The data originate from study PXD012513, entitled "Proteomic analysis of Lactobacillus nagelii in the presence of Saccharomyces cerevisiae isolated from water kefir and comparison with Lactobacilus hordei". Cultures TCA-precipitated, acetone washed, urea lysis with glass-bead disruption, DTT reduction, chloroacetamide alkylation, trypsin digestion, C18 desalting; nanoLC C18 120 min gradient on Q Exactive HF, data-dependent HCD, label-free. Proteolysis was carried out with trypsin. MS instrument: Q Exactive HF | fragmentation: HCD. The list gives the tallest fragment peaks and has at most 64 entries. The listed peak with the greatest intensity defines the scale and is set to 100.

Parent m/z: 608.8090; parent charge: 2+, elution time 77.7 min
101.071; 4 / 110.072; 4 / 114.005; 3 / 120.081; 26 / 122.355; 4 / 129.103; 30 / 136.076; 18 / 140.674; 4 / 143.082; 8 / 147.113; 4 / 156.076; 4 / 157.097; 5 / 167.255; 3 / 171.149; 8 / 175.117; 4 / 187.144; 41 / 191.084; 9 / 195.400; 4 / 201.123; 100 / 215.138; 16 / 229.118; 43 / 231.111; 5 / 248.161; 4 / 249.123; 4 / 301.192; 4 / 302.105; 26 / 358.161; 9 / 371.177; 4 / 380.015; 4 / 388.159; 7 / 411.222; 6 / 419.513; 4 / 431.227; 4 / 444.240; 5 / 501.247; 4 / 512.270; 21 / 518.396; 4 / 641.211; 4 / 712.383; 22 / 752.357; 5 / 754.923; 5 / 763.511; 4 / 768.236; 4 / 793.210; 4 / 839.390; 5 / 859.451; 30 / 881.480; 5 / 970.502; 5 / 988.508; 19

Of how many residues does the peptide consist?
It contains 10 residues.

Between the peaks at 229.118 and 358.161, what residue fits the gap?
The interval measures 129.043 and matches glutamate (E), residue mass 129.043.

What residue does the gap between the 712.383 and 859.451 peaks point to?
Observed 147.068, residue mass 147.068, matched to phenylalanine (F).

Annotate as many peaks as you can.
147.113 (y1 +K), 248.161 (y2 +T), 411.222 (y3 +Y), 512.270 (y4 +T), 712.383 (y6 +TV), 859.451 (y7 +F), 988.508 (y8 +E), 229.118 (b2 +DL), 358.161 (b3 +E), 129.103 (y1-H2O), 970.502 (y8-H2O), 201.123 (a2), 231.111 (internal FT-H2O), 249.123 (internal FT), 120.081 (imm F), 136.076 (imm Y)

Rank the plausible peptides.
DLEFTVTYTK
Estimated confidence: 99%

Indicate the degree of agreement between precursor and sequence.
Error +0.9 ppm vs. calculated m/z 608.8084.